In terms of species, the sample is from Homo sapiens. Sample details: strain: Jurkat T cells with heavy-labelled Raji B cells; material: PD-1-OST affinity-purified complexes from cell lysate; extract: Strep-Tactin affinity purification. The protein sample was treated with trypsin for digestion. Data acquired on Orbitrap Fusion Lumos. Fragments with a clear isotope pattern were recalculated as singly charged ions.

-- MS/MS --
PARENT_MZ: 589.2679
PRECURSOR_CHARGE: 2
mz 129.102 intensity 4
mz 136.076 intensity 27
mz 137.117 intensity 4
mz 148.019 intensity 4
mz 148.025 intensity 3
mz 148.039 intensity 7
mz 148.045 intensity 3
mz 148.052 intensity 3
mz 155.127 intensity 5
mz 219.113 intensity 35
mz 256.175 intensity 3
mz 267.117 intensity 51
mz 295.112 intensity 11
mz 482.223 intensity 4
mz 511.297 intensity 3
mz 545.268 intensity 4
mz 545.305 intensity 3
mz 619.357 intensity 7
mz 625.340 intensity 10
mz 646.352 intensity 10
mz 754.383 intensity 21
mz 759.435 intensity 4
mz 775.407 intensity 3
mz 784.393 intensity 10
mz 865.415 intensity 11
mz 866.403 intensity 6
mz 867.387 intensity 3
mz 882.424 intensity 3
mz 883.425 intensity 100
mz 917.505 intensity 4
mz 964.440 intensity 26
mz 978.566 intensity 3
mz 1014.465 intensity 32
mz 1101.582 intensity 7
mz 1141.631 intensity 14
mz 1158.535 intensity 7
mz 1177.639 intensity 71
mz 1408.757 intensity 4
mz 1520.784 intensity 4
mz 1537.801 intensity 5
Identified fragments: {"y1 +K(+8.01)": 155.127, "y4 +DQL": 511.297, "y5 +N": 625.340, "y6 +E": 754.383, "y7 +E": 883.425, "y8 +M": 1014.465, "b2 +YM": 295.112, "y1-H2O": 137.117, "y7-H2O": 865.415, "y7-NH3": 866.403, "a2": 267.117, "imm Y": 136.076}
Rank 1: YMEENDQLK(+8.01) (0.99)
Formula: C43[13C]6H76N10[15N]2O19S
Theoretical neutral mass: 1176.5212 Da
Intensity explained: 52%
Backbone bonds with an ion: 6 of 8
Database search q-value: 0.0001
Protein match: B-cell receptor-associated protein 31 (BCAP31, P51572)
Taxon: Homo sapiens
Observed mass: 1176.521 Da